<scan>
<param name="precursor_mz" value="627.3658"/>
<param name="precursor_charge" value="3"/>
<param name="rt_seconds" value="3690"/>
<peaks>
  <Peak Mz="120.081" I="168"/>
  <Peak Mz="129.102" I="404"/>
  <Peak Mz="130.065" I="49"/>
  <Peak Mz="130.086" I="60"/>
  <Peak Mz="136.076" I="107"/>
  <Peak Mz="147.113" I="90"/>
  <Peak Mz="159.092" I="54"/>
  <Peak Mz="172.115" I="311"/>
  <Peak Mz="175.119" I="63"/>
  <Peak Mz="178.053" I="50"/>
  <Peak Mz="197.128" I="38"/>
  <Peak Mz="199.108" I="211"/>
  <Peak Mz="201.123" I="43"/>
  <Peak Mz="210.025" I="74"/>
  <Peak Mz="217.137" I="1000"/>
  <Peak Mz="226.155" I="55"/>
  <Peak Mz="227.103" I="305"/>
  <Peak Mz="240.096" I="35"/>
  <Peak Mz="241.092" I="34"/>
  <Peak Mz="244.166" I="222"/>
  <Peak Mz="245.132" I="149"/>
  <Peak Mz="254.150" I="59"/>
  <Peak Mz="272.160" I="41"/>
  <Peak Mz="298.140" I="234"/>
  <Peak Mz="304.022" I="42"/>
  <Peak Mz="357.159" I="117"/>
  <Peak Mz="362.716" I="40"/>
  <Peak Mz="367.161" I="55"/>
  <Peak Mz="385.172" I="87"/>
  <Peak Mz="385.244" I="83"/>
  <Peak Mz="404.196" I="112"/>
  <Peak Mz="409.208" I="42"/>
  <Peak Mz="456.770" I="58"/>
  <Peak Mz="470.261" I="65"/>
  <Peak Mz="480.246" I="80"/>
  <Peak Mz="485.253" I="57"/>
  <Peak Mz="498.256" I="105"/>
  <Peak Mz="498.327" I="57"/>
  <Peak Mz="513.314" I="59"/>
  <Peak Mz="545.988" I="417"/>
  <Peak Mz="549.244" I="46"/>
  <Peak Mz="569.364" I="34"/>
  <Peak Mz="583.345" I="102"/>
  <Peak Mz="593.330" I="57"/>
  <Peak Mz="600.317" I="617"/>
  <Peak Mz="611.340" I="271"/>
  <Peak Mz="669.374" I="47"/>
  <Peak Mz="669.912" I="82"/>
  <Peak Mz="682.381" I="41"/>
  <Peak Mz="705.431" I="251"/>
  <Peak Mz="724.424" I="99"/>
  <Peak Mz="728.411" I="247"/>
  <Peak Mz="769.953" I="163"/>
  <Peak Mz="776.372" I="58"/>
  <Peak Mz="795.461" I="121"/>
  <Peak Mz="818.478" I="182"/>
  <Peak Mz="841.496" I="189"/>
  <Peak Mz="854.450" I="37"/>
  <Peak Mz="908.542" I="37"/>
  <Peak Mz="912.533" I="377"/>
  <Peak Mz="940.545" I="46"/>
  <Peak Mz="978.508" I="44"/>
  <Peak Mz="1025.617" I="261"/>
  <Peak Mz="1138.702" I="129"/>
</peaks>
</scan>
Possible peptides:
#1 MLPEASLLIAIKPVC(+57.02)PK 0.99
Modified residues: carbamidomethylation on C15
Chemical formula: C86H150N20O22S2
Theoretical neutral mass: 1879.0675 Da
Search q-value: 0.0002
From protein: NACHT, LRR and PYD domains-containing protein 4 (NLRP4, Q96MN2)
Residues: 269-285
Measured neutral mass: 1879.076 Da
Residues the ladder does not order: M1-L2, S6-L7, P13-V14
Marked peaks:
y1	147.11
y2	244.17
y3	404.20
y5	600.32
y6	728.41
y7	841.50
y8	912.53
y8++	456.77
y9	1025.62
y9++	513.31
y10	1138.70
y12++	669.91
y13++	705.43
y14++	769.95
y15++	818.48
y15+++	545.99
b2	245.13
y1-H2O	129.10
y1-NH3	130.09
y2-H2O	226.16
y4-H2O	485.25
a2	217.14
prec++	940.55
int(PV)	197.13
int(PE-CO)	199.11
int(SL)	201.12
int(PE)	227.10
int(ASL-H2O)	254.15
int(ASL)	272.16
int(PEA)	298.14
int(PVC(+57.02))	357.16
int(PEAS)	385.17
int(ASLL)	385.24
int(PEASL)	498.26
int(PEASLL)	611.34

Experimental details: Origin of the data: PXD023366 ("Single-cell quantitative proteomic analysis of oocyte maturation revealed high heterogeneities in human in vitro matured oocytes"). The sample was sourced from Homo sapiens. Single-cell label-free proteomics compared human oocytes at the germinal vesicle (immature) stage with metaphase II oocytes matured in vitro or in vivo, to describe protein changes during maturation and heterogeneity of in vitro matured oocytes. Several oocytes were often taken from the same donor. Sample details: material: oocyte (single cell); time: germinal vesicle stage; treatment: none (immature). Digest: trypsin. The instrument in this experiment was Q Exactive HF; ions were fragmented by HCD.